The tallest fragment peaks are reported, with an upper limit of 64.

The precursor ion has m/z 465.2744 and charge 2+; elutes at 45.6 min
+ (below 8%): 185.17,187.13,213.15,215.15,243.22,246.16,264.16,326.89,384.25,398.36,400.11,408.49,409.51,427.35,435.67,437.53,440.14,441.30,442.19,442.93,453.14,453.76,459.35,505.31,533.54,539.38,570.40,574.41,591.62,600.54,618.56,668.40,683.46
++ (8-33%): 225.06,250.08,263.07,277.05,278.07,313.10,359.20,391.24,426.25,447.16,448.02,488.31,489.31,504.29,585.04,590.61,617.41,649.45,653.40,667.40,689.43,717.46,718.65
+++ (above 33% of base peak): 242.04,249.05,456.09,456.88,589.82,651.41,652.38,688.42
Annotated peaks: 263.07 is y2 +PM[+15.9949], 391.24 is y3 +K, 504.29 is y4 +L, 617.41 is y5 +I, 688.42 is y6 +A, 242.04 is b2 +LQ, 313.10 is b3 +A, 426.25 is b4 +I, 539.38 is b5 +L, 667.40 is b6 +K, 225.06 is b2-17, 649.45 is b6-18, 456.09 is precursor-18^2, 427.35 is b4 M+1, 505.31 is y4 M+1, 618.56 is y5 M+1, 668.40 is b6 M+1, 689.43 is y6 M+1
Plausible peptides:
1. LQAILKPM[+15.9949] | fairly high
2. LQAILKP[+15.9949]M | very low
Elemental formula: C42H76N10O11S
Theoretical neutral mass: 928.5416 Da
Backbone bonds with an ion: 5 of 7

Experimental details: Taxonomy: Homo sapiens. Cleaved with trypsin. MS/MS on LTQ Orbitrap Velos, fragmentation by CID. Fragment masses are of low resolution, good to about 0.5 m/z.